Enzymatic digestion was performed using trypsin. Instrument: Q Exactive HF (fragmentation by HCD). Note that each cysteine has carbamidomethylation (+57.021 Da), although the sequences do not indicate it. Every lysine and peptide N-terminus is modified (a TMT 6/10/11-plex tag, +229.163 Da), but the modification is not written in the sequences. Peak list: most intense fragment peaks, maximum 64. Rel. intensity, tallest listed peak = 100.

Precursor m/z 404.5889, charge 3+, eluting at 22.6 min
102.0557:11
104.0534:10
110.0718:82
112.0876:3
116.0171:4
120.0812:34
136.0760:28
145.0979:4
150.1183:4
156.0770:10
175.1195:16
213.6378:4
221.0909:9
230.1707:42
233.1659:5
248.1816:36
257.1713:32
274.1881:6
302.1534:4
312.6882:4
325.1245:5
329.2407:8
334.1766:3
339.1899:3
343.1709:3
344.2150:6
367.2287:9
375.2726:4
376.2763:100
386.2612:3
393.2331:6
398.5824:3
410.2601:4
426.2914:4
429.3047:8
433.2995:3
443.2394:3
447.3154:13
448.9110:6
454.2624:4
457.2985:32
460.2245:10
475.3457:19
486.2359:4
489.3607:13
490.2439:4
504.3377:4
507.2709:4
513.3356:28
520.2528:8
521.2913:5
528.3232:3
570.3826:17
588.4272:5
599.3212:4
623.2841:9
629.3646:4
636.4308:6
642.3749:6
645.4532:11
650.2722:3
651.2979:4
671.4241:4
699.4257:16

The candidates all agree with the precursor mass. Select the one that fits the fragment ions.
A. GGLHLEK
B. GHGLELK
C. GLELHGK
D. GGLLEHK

Selected: D, GGLLEHK.

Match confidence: high
Fragment ions: imm E 102.0557, imm H 110.0718, intact tag 230.1707, y2++ 257.1713, y3-H2O++ 312.6882, b2 344.2150, y1 376.2763, p-H2O+++ 398.5824, a3 429.3047, b3 457.2985, y2 513.3356, b4 570.3826, y3 642.3749, b5 699.4257